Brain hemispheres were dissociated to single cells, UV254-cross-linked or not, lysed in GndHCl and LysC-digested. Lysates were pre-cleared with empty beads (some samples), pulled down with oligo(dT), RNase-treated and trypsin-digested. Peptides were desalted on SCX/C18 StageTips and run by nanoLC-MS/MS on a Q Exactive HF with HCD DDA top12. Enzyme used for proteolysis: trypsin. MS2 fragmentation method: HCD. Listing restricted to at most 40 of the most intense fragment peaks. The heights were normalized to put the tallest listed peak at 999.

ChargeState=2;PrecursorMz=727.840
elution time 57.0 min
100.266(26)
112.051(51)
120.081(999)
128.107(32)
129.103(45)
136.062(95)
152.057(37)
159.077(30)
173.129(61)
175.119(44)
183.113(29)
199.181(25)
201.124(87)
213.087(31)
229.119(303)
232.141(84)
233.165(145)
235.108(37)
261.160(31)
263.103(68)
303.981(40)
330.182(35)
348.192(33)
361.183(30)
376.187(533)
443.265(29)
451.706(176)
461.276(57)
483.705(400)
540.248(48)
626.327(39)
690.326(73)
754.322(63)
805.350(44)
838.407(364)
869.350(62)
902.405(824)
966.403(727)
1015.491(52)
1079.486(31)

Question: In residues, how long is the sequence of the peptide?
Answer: The peptide is 12 residues long.

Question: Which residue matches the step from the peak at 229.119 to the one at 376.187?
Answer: The gap amounts to 147.068; the matching residue is phenylalanine (F) at residue mass 147.068.

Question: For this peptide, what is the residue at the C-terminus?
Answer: Arginine, R.

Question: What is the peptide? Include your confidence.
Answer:
1) LDFLPDM[Oxidation]M[Oxidation]VEGR (high)

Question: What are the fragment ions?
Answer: 120.081 (Imm-F), 175.119 (y1), 201.124 (a2), 213.087 (PD internal), 229.119 (b2), 232.141 (y2), 233.165 (FL-CO internal), 235.108 (DF-CO internal), 261.160 (FL internal), 263.103 (DF internal), 348.192 (a3), 361.183 (y3), 376.187 (b3), 451.706 (y8-CH4SO²⁺), 483.705 (y8²⁺), 540.248 (y9²⁺), 690.326 (y6-CH4SO), 754.322 (y6), 805.350 (y7-CH4SO), 869.350 (y7), 902.405 (y8-CH4SO), 966.403 (y8), 1015.491 (y9-CH4SO), 1079.486 (y9)